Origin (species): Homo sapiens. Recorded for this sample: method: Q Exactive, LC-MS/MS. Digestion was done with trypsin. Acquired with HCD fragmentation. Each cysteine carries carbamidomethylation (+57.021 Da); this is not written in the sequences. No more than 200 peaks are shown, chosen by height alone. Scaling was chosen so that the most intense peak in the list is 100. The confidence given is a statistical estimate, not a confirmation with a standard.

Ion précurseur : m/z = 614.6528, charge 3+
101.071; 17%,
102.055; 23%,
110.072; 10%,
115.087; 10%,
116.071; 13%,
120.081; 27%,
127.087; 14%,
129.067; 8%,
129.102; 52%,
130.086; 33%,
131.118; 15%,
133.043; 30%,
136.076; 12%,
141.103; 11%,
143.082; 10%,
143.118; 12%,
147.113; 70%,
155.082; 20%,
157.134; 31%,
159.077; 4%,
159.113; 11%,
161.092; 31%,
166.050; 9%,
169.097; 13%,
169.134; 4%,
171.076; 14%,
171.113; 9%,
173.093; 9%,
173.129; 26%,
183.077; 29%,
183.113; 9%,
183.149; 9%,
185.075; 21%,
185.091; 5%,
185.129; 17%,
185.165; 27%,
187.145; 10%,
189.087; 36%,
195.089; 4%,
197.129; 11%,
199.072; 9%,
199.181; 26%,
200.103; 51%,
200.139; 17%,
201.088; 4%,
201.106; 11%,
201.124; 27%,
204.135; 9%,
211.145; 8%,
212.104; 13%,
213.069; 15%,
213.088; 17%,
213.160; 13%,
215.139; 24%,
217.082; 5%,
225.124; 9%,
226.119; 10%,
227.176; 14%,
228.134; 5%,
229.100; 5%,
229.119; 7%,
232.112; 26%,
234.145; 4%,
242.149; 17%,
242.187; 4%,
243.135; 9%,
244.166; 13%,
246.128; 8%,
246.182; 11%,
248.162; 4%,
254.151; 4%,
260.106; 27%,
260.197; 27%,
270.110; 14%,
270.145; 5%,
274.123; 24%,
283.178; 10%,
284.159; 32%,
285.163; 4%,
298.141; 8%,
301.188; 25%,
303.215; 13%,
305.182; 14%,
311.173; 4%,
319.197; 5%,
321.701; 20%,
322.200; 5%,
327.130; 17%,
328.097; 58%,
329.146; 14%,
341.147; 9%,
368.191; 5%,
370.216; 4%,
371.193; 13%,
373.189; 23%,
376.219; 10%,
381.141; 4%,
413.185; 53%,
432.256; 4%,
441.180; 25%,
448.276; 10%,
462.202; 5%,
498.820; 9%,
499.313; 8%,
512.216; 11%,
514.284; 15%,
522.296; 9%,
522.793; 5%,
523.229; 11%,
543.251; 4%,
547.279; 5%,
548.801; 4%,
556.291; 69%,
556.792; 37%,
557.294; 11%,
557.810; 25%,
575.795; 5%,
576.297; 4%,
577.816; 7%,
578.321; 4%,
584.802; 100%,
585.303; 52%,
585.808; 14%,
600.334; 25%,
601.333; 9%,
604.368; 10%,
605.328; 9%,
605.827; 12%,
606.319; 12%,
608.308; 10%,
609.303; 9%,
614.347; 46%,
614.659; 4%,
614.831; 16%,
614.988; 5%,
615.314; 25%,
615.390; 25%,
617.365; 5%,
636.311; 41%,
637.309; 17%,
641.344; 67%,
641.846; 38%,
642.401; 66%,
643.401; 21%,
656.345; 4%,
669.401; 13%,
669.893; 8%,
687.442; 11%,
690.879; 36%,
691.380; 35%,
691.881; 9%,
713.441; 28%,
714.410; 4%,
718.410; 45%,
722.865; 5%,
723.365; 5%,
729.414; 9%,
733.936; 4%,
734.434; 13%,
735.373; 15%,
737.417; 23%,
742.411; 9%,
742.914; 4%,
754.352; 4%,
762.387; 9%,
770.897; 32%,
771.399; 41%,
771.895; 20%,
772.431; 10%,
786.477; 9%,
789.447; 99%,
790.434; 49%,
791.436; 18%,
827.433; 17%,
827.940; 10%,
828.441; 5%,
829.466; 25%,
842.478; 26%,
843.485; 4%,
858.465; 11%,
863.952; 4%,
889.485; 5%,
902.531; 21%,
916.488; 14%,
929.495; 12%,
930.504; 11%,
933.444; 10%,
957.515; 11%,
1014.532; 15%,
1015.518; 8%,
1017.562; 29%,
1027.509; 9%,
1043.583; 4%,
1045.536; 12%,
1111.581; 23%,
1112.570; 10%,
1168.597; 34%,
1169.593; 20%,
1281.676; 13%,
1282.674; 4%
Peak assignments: E immonium at 102.055 | y1-H2O at 129.102 | y1-NH3 at 130.086 | C(cam) immonium at 133.043 | y1 at 147.113 | a2 at 161.092 | b2-H2O at 171.076 | b2 at 189.087 | GPG internal at 212.104 | PGD internal at 270.110 | b3-H2O at 284.159 | b3-H2O M+1 at 285.163 | EAP internal at 298.141 | y2 at 303.215 | y5^2 at 321.701 | y5^2 M+1 at 322.200 | GPGD internal at 327.130 | LCV internal at 373.189 | y3 at 432.256 | b4 at 462.202 | y10-H2O^2 at 547.279 | y10^2 at 556.291 | y10^2 M+1 at 556.792 | y10^2 M+2 at 557.294 | y11-H2O^2 at 575.795 | y11-H2O^2 M+1 at 576.297 | y11^2 at 584.802 | y11^2 M+1 at 585.303 | y11^2 M+2 at 585.808 | y12^2 at 641.344 | y12^2 M+1 at 641.846 | y5 at 642.401 | y5 M+1 at 643.401 | b6-H2O at 656.345 | y13^2 at 690.879 | y13^2 M+1 at 691.380 | y13^2 M+2 at 691.881 | y6 at 713.441 | y14-NH3^2 at 762.387 | y14^2 at 770.897 | y14^2 M+1 at 771.399 | y14^2 M+2 at 771.895 | y15^2 at 827.433 | y15^2 M+1 at 827.940 | y15^2 M+2 at 828.441 | y7 at 842.478 | y7 M+1 at 843.485 | y8 at 957.515 | y9 at 1014.532 | y10 at 1111.581 | y11 at 1168.597 | y11 M+1 at 1169.593 | y12 at 1281.676 | y12 M+1 at 1282.674
First choice: TSLCVLGPGDEAPLERK
Certainty: 99%
Alternatives: -
Intensity explained: 39%
Source protein: Dysferlin (DYSF, O75923)
Position in protein: 339-355
Taxon: Homo sapiens
Precursor neutral mass: 1840.937 Da
Order not shown by the fragments: T1-S2, P13-L14